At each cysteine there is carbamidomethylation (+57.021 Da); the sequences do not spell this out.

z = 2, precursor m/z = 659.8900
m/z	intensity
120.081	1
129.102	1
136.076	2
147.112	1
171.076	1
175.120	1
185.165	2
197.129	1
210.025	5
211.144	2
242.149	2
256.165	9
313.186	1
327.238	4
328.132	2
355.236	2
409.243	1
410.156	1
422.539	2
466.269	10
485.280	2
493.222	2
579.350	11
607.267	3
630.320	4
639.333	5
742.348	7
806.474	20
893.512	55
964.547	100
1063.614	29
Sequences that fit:
1. AALVASGGIIGYVK (near certain)
Elemental formula: C61H103N15O17
Monoisotopic mass: 1317.7656 Da
Precursor error: -0.1 ppm
Intensity explained: 85%
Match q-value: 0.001
Observed mass: 1317.765 Da
Peptide ends: one end was not made by the enzyme
Residues whose order the peaks leave open: A1-L3, G7-I9, Y12-V13
Fragment assignments:
120.081	1	unassigned
129.102	1	y_1-H2O+
136.076	2	imm. Y
147.112	1	y_1+
171.076	1	unassigned
175.120	1	unassigned
185.165	2	unassigned
197.129	1	unassigned
210.025	5	unassigned
211.144	2	unassigned
242.149	2	unassigned
256.165	9	b_3+
313.186	1	unassigned
327.238	4	a_4+
328.132	2	unassigned
355.236	2	b_4+
409.243	1	y_3+
410.156	1	unassigned
422.539	2	unassigned
466.269	10	y_4+
485.280	2	unassigned
493.222	2	unassigned
579.350	11	y_5+
607.267	3	unassigned
630.320	4	unassigned
639.333	5	unassigned
742.348	7	unassigned
806.474	20	y_8+
893.512	55	y_9+
964.547	100	y_10+
1063.614	29	y_11+

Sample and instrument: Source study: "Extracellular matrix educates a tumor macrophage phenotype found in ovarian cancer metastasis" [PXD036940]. Sample organism: Homo sapiens. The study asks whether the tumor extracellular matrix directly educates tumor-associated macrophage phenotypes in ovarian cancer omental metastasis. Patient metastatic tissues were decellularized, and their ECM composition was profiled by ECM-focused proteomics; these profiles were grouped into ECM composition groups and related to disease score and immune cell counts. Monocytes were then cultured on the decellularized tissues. Sample conditions: clinical group: ovarian cancer metastasis; extract: ECM enrichment, urea solubilization, trypsin digest. Digestion: trypsin. The experiment used Q Exactive as its mass spectrometer.